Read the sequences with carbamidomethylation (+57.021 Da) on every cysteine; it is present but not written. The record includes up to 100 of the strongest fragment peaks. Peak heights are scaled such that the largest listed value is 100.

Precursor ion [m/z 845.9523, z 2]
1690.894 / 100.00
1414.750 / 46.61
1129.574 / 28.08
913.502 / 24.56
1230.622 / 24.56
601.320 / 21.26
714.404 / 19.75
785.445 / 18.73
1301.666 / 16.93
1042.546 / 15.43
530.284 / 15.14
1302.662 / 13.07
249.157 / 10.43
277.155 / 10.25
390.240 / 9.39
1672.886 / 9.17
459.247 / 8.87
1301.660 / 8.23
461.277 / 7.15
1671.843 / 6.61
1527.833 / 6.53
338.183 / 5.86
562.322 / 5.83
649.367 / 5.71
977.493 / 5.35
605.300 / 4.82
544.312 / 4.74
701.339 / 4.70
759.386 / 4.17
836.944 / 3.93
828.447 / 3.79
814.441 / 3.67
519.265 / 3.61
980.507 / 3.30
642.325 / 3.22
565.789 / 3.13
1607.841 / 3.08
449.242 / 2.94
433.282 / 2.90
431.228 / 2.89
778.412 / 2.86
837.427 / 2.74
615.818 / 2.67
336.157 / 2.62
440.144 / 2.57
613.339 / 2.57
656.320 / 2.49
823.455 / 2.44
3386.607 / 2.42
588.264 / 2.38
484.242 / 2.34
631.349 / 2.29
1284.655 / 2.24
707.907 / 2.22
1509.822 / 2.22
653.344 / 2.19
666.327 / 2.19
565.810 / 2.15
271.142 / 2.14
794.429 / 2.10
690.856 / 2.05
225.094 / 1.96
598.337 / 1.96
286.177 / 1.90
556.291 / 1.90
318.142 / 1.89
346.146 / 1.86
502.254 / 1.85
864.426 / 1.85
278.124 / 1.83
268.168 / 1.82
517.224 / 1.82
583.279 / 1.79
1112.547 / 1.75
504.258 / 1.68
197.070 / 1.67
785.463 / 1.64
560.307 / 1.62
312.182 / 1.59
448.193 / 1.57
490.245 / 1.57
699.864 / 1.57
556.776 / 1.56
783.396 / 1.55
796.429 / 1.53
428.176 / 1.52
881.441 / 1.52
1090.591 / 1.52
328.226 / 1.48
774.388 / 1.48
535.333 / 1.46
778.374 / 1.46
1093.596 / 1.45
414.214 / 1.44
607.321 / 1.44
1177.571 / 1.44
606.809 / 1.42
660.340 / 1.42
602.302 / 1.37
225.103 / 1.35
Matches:
- YLIATSEQAIAAFHR (near certain)
Molecular formula: C77H119N21O22; Precursor error: +3.7 ppm; Intensity explained: 73%; Bond coverage: 13 of 14; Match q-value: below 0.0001; Precursor neutral mass: 1689.890 Da
Peak labels:
ion	m/z
a2	249.16
int(IAT-H2O)	268.17
b2	277.16
int(IAT)	286.18
y2	312.18
b3	390.24
a4	433.28
y3	459.25
b4	461.28
y4	530.28
b5-H2O	544.31
y10-H2O²⁺	556.29
y10-NH3²⁺	556.78
b5	562.32
y5	601.32
y11-H2O²⁺	606.81
y11²⁺	615.82
b6-H2O	631.35
y12-H2O²⁺	642.33
b6	649.37
y6	714.40
b7	778.41
y7	785.45
precursor-H2O²⁺	836.94
precursor-NH3²⁺	837.43
y8	913.50
b9	977.49
y9	1042.55
b10	1090.59
y10-NH3	1112.55
y10	1129.57
y11	1230.62
y12-NH3	1284.66
y12	1301.66
y12 13C	1302.66
y13	1414.75
y14-H2O	1509.82
y14	1527.83
precursor	1690.89

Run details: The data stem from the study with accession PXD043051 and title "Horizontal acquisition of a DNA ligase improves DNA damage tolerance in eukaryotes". Biological source: Adineta vaga. Sample details: material: whole animal soluble protein extract. Protease: trypsin. These spectra were measured on timsTOF Pro.